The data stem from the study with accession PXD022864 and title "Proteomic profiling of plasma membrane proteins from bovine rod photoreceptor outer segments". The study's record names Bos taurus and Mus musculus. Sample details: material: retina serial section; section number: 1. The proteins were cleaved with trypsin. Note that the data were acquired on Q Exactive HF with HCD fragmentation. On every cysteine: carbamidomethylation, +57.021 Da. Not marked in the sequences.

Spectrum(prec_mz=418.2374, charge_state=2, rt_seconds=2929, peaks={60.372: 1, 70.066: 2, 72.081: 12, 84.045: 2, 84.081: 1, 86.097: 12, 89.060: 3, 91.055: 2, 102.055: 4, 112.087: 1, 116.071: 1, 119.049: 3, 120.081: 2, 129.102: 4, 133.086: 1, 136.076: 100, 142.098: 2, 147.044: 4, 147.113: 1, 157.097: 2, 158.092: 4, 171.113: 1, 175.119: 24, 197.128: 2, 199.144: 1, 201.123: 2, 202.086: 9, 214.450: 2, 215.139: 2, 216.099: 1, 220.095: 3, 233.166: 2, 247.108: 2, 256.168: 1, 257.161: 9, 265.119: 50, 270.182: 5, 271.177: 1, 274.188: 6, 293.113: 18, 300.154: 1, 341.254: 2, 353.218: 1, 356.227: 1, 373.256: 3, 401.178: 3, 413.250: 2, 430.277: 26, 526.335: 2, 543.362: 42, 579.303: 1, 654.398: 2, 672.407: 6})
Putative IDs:
  YELGVVR - confident
Modifications: none
Molecular formula: C38H62N10O11
Monoisotopic mass: 834.4600 Da
Bond coverage: 6 of 6
Precursor neutral mass: 834.460 Da
Cleavage: one end was not made by the enzyme
Identified fragments: [(136.076, "immonium Y"), (265.119, "a2"), (543.362, "y5"), (430.277, "y4"), (175.119, "y1"), (293.113, "b2"), (72.081, "immonium V"), (86.097, "immonium L/I"), (257.161, "y2-NH3"), (274.188, "y2"), (672.407, "y6"), (270.182, "LGV internal"), (129.102, "GV-CO internal"), (102.055, "immonium E"), (158.092, "y1-NH3"), (373.256, "y3"), (654.398, "y6-H2O"), (526.335, "y5-NH3"), (157.097, "GV internal"), (84.045, "immonium E-H2O"), (413.250, "y4-NH3"), (256.168, "GVV internal"), (356.227, "y3-NH3"), (199.144, "VV internal"), (112.087, "immonium R-NH3"), (300.154, "ELG internal"), (171.113, "LG internal")]